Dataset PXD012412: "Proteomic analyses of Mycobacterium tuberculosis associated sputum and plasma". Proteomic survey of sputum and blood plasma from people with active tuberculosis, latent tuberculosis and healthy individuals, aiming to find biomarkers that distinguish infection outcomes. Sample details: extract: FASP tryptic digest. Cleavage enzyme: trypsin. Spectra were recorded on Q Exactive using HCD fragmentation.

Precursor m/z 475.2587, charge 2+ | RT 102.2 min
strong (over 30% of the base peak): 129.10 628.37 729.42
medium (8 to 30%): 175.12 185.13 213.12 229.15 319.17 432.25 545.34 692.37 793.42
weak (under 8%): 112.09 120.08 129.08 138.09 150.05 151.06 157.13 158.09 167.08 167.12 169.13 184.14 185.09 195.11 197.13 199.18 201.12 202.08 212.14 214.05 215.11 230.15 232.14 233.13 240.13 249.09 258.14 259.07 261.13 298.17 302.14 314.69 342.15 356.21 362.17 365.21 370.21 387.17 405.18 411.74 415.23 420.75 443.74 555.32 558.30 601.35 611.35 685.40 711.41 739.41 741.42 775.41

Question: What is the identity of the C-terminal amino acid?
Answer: Arginine (R).

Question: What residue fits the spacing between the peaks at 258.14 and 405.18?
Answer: Here the gap is 147.04, a match for methionine (M) with oxidation with its residue mass of 147.04.

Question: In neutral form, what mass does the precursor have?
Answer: M = (m/z − 1.00728) × 2 = 948.503 Da.

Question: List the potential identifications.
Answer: [+57.0215]-VTM[+15.9949]LISGR
Chance of being right: 90%
Next best: none

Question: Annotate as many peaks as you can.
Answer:
112.09: imm. R-NH3
129.10: a1
158.09: y1-NH3
175.12: y1
201.12: internal IS
215.11: y2-NH3
230.15: a2
232.14: y2
233.13: internal M[+15.9949]L-CO
240.13: b2-H2O
249.09: internal TM[+15.9949]
258.14: b2
261.13: internal M[+15.9949]L
302.14: y3-NH3
319.17: y3
362.17: internal TM[+15.9949]L
387.17: b3-H2O
405.18: b3
415.23: y4-NH3
432.25: y4
545.34: y5
628.37: y6-CH4SO
692.37: y6
729.42: y7-CH4SO
793.42: y7

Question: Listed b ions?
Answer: b2 and b3.

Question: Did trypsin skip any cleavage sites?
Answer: No site was missed.

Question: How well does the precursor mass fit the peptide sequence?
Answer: The m/z calculates to 475.2604, so the error is -3.6 ppm.